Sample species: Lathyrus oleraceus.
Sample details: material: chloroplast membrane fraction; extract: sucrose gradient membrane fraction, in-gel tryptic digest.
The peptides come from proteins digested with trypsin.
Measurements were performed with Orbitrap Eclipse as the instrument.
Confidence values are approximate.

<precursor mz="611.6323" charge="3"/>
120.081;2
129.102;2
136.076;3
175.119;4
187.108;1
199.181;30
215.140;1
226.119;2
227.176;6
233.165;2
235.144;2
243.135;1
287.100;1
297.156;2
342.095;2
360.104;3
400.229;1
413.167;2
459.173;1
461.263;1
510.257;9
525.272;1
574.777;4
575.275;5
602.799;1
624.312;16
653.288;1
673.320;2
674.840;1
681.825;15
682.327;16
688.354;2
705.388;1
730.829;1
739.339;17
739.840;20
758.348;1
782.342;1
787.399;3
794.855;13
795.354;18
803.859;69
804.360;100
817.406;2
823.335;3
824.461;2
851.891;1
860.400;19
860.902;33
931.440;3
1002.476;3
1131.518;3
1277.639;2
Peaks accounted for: [(175.119, "y(1) +R"), (705.388, "y(5)"), (510.257, "y(8)++ +ANE"), (574.777, "y(9)++ +E"), (624.312, "y(10)++ +V"), (681.825, "y(11)++ +D"), (739.339, "y(12)++ +D"), (803.859, "y(13)++ +E"), (860.400, "y(14)++ +I"), (227.176, "b(2) +II"), (575.275, "y(4)-NH3"), (688.354, "y(5)-NH3"), (817.406, "y(6)-NH3"), (931.440, "y(7)-NH3"), (1002.476, "y(8)-NH3"), (1131.518, "y(9)-NH3"), (730.829, "y(12)-NH3++"), (794.855, "y(13)-H2O++"), (795.354, "y(13)-NH3++"), (851.891, "y(14)-NH3++"), (199.181, "a(2)"), (215.140, "int IE-CO"), (243.135, "int IE"), (342.095, "int EDD-H2O"), (360.104, "int EDD"), (459.173, "int EDDV"), (682.327, "y(11)++ iso1"), (739.840, "y(12)++ iso1"), (804.360, "y(13)++ iso1"), (860.902, "y(14)++ iso1")]
Peptide candidates:
1. IIEDDVEANELC[+57.0215]TRR: 99%
Mods: carbamidomethylation on C12; Calculated monoisotopic mass: 1831.8734 Da; Error: +0.9 ppm; Explained intensity: 91%; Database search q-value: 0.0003; From protein: SLH domain-containing protein (KIW84_022914, A0A9D4YFH8); Protein positions: 161-175; Observed mass: 1831.875 Da; Residues whose order the peaks leave open: A8-E10, L11-R14